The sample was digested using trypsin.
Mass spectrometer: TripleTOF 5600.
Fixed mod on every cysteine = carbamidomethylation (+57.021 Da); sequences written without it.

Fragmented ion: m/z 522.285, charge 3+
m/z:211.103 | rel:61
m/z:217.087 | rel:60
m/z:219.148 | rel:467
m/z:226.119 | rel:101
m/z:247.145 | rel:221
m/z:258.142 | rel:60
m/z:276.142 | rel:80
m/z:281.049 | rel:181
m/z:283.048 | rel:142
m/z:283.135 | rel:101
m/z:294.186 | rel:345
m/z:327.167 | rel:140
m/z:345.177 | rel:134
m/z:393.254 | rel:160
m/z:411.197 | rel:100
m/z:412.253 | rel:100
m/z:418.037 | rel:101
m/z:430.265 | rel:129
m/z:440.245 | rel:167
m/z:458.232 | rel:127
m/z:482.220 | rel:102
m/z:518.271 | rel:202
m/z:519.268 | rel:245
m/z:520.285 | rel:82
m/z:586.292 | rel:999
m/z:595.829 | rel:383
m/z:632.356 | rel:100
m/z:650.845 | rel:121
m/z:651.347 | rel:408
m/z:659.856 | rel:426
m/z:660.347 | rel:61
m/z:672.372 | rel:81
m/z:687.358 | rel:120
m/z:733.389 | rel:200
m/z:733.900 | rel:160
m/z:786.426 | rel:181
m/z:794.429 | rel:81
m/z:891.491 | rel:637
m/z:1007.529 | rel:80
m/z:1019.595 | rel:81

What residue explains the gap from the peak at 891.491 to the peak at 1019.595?
Peak-to-peak difference 128.104; matches lysine (K), residue mass 128.095.

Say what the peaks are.
- y2, 294.186
- y3, 393.254
- y7, 794.429
- y8, 891.491
- y9, 1019.595
- y11^2, 595.829
- y12^2, 659.856
- y13^2, 733.389
- b2, 247.145
- y12-H2O^2, 650.845
- y12-NH3^2, 651.347
- a2, 219.148

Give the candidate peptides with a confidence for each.
VFQGNKPSNSIVFK, probability 0.99

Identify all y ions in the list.
y2, y3, y7, y8, y9, y11, y12 and y13.

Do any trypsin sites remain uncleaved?
No, none.